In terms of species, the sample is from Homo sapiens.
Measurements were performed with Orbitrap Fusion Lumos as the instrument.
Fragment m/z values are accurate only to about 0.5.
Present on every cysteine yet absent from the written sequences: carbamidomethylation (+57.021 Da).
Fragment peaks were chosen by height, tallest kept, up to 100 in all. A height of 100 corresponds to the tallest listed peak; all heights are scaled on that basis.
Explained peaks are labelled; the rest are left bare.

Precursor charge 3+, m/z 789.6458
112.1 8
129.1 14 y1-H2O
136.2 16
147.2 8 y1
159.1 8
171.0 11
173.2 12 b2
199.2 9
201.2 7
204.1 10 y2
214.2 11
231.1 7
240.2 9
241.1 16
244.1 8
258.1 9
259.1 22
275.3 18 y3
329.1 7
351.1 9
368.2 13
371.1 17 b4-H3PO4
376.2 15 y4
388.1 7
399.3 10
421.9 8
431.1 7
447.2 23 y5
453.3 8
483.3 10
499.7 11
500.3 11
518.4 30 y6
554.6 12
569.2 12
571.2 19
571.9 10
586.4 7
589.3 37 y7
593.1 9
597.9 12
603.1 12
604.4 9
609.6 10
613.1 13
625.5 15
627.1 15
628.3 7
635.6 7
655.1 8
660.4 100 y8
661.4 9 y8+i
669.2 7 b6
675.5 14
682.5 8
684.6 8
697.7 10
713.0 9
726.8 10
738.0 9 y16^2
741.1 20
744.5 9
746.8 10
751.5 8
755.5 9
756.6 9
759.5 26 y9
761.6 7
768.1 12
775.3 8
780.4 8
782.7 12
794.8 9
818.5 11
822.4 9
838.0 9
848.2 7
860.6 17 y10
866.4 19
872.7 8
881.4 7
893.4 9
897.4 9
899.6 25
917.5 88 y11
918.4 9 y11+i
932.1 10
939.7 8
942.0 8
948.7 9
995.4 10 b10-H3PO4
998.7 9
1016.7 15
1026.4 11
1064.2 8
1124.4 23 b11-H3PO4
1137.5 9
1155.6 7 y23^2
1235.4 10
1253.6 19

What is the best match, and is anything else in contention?
GDS(+79.97)EEAS(+79.97)GAEEEVGTVAAAATAGK
Estimated probability: 0.99

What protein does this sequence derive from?
Sal-like protein 2 (SALL2, Q9Y467), residues 800 to 823.

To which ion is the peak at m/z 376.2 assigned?
The ion y4 gives the peak at m/z 376.2; it corresponds to the last 4 residues (TAGK), charge 1+.

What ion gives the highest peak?
m/z 660.4, ion y8, the last 8 residues (AAAATAGK), charge 1+.